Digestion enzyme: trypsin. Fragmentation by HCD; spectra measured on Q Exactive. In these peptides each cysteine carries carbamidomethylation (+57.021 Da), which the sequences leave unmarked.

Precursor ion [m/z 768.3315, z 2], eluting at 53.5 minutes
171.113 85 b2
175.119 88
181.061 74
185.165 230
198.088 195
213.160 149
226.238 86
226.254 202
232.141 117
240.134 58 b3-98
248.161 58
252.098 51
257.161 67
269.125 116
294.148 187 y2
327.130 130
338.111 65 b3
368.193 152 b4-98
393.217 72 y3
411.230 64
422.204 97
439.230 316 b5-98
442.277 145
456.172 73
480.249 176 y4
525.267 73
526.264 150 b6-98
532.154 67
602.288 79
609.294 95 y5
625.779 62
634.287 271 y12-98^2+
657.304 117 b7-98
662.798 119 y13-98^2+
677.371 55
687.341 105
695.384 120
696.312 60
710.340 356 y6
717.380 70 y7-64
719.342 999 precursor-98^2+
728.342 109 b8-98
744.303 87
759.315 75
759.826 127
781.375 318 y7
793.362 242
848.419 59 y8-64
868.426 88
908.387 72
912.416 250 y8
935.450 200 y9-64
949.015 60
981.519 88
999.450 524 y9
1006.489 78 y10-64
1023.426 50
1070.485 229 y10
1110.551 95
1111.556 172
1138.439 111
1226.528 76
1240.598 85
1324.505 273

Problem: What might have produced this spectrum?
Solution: LGS(ph)QASMATESVM(ox)K (0.99)

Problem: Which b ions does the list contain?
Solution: b2 and b3.

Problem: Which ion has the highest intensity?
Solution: For m/z 719.342, the assignment is precursor-98^2+: the whole peptide after loss of phosphoric acid.

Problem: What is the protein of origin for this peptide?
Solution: Protease Do-like 7 (DEGP7, Q8RY22), residues 8 to 21 (other genes whose proteins hold it: 3).